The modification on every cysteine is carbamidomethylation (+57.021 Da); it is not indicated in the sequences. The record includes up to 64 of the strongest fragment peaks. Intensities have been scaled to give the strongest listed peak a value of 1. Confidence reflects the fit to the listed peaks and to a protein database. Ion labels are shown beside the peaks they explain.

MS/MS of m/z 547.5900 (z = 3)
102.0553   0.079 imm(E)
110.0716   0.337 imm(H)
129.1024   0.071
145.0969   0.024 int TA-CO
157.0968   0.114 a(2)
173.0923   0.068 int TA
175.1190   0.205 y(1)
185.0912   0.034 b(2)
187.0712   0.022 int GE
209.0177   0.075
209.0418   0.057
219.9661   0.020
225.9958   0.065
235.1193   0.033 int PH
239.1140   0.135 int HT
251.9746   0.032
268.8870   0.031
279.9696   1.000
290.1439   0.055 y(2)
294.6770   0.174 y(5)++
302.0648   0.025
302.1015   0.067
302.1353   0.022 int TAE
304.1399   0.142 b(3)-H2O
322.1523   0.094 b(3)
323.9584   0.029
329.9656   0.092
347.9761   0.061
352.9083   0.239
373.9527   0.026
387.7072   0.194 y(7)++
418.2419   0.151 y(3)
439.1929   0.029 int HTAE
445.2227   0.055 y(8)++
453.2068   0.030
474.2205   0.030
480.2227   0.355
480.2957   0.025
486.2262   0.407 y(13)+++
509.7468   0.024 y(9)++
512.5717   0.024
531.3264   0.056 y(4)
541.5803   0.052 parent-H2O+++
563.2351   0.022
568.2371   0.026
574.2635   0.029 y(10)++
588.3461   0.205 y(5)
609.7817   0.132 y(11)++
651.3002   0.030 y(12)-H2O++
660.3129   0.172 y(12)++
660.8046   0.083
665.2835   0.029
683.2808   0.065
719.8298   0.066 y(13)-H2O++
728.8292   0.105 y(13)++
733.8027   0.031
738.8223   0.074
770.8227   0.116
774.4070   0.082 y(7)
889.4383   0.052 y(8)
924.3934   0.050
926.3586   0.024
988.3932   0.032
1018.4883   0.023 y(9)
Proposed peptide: SPHTAEEDGEGLKDR
Estimated confidence: 0.99
Mods: none
Elemental formula: C66H105N21O28
Calculated monoisotopic mass: 1639.7438 Da
Mass error: +2.7 ppm
Explained intensity: 54%
Bonds covered: 12 of 14
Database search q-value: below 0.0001
Precursor neutral mass: 1639.748 Da
Residues whose order the peaks leave open: S1-P2, G9-E10

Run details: The sample under study is from Arabidopsis thaliana. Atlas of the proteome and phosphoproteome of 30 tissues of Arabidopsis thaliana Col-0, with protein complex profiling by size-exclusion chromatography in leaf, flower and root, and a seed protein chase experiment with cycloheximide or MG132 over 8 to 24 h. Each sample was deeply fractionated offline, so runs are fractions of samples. Sample conditions: strain: Columbia-0; genotype: wild type. The peptides come from proteins digested with trypsin. Data were collected with HCD fragmentation on Q Exactive HF.